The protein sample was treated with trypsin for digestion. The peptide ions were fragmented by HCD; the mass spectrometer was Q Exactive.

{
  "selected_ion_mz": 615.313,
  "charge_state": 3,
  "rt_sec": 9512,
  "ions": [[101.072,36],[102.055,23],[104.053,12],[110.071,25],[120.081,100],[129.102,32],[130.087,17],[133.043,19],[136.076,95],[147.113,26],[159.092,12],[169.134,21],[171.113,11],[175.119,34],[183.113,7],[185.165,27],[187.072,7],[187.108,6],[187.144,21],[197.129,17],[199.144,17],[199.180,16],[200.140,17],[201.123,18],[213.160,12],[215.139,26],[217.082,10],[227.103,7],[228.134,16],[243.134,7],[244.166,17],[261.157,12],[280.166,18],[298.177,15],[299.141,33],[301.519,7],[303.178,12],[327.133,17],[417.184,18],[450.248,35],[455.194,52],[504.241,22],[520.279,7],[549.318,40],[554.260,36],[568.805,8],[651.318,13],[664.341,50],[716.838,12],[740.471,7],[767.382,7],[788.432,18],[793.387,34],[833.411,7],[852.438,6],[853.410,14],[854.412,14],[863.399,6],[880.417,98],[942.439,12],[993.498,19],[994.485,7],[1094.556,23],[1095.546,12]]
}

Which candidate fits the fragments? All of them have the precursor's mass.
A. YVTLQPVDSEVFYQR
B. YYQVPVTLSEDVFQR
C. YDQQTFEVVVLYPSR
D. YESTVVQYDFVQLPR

B, which is YYQVPVTLSEDVFQR.

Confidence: very strong
Peak annotations: 101.072 (Imm-Q), 102.055 (Imm-E), 120.081 (Imm-F), 136.076 (Imm-Y), 169.134 (internal VP-CO), 175.119 (y1), 183.113 (internal VT-H2O), 187.144 (internal TL-CO), 197.129 (internal VP), 200.140 (internal QV-CO), 201.123 (internal VT), 215.139 (internal TL), 217.082 (internal SE), 228.134 (internal QV), 280.166 (internal PVT-H2O), 298.177 (internal PVT), 299.141 (a2), 303.178 (y2), 327.133 (b2), 450.248 (y3), 455.194 (b3), 549.318 (y4), 554.260 (b4), 651.318 (b5), 664.341 (y5), 793.387 (y6), 833.411 (b7-H2O), 863.399 (y7-NH3), 880.417 (y7), 993.498 (y8), 1094.556 (y9)